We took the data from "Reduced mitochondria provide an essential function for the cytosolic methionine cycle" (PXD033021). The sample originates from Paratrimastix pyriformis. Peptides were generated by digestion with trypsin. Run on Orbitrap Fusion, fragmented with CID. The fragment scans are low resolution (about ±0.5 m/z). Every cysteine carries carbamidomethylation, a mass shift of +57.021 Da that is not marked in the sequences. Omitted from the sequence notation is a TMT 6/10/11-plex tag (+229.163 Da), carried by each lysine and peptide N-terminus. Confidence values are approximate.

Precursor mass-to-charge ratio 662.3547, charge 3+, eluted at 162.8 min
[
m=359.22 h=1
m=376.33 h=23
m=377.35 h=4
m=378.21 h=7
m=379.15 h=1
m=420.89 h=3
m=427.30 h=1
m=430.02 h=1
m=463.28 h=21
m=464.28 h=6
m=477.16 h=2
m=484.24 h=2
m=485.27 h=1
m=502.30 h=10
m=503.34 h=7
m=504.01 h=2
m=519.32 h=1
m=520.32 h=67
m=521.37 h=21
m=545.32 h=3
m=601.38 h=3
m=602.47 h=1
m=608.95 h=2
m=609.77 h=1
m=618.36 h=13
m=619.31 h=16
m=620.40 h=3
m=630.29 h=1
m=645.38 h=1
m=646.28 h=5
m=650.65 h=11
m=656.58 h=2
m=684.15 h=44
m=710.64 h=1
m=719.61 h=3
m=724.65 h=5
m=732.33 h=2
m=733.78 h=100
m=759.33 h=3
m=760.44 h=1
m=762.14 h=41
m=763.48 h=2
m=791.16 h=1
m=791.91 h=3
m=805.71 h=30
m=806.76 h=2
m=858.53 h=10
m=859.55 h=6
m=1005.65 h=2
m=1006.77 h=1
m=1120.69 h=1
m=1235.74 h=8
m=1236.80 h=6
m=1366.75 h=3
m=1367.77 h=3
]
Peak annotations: 376.33: y(1); 463.28: y(2); 520.32: y(3); 619.31: y(4); 545.32: b(2); 759.33: b(4); 858.53: b(5); 1235.74: b(8); 618.36: b(8)++; 1366.75: b(9); 684.15: b(9)++; 733.78: b(10)++; 762.14: b(11)++; 805.71: b(12)++; 502.30: y(3)-H2O; 601.38: y(4)-H2O; 377.35: y(1) iso1; 464.28: y(2) iso1; 521.37: y(3) iso1; 602.47: y(4)-H2O iso1; 620.40: y(4) iso1; 760.44: b(4) iso1; 859.55: b(5) iso1; 1236.80: b(8) iso1; 1367.77: b(9) iso1
Putative IDs:
1. EWLTVFDDMVGSK (near certain)
Mods: only the fixed ones | Matched intensity: 86% | Bond coverage: 8 of 12 | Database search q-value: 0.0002 | Measured neutral mass: 1984.042 Da | Residues the ladder does not order: E1-W2, L3-T4, F6-D8